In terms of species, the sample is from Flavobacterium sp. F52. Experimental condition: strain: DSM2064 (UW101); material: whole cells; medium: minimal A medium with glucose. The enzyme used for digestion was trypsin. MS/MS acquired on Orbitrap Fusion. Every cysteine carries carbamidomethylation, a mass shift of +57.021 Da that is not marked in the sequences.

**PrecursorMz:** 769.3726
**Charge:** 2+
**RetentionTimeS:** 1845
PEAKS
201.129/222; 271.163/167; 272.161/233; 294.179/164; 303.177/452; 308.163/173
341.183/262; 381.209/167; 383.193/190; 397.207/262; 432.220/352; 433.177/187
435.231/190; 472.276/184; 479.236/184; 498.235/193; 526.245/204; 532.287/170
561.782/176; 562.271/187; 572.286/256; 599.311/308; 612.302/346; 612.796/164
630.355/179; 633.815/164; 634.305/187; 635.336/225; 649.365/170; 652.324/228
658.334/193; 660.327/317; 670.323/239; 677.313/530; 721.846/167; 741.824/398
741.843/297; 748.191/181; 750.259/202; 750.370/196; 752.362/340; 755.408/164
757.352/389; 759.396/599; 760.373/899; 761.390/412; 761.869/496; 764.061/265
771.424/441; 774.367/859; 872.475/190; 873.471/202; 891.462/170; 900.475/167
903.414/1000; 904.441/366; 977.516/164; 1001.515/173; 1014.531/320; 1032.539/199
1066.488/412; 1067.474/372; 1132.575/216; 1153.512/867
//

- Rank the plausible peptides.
  ALSLSYENLDQER
Confidence in the match: confident, 99%
Runners-up: none found

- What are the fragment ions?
  * 903.414 = y7
* 760.373 = prec-H2O^2
* 1153.512 = y9
* 774.367 = y6
* 677.313 = y11^2
* 1066.488 = y8
* 757.352 = y6-NH3
* 432.220 = y3
* 660.327 = y5
* 272.161 = b3
* 635.336 = b6
* 472.276 = b5

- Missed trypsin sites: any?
  None.

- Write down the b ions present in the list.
  b3, b5 and b6.